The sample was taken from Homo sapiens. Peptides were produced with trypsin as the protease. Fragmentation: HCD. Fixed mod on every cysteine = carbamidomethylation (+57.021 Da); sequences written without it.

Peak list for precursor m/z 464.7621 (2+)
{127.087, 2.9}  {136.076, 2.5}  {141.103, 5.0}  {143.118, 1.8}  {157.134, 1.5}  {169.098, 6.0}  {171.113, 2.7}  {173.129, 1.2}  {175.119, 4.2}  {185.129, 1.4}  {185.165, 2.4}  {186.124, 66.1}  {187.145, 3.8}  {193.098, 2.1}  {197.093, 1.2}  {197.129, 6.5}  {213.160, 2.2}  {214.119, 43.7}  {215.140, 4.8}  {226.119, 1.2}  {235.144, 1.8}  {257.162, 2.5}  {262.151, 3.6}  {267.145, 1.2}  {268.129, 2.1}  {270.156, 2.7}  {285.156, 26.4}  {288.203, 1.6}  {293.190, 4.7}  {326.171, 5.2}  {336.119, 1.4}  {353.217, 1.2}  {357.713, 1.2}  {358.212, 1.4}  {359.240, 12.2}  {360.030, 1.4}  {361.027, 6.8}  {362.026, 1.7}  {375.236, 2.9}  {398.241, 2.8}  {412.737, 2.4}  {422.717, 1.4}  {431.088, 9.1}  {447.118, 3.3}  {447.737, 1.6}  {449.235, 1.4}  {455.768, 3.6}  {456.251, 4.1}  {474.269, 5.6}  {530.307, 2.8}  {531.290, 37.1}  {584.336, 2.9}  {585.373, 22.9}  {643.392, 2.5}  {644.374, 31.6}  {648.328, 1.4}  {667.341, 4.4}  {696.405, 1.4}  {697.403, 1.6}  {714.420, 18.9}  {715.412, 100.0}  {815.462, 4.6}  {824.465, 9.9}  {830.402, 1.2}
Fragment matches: y1 (175.119) | y2 (288.203) | y3 (359.240) | y4 (474.269) | y5 (531.290) | y6 (644.374) | y7 (715.412) | y7^2+ (358.212) | b2 (214.119) | b3 (285.156) | b4 (398.241) | b2-NH3 (197.093) | b3-H2O (267.145) | b3-NH3 (268.129) | a2 (186.124) | a3 (257.162) | precursor-NH3^2+ (456.251) | int(VA-CO) (143.118) | int(AL-CO) (157.134) | int(VA) (171.113) | int(AL) (185.129)
Hits:
1) NVALGN(+0.98)AIR, probability 0.90
Mods: deamidation on N6 | Theoretical neutral mass: 927.5138 Da | Intensity explained: 67% | Protein match: Importin-4 (IPO4, Q8TEX9) | Protein's organism: Homo sapiens | Observed mass: 927.510 Da | Stretches of unproven order: N1-V2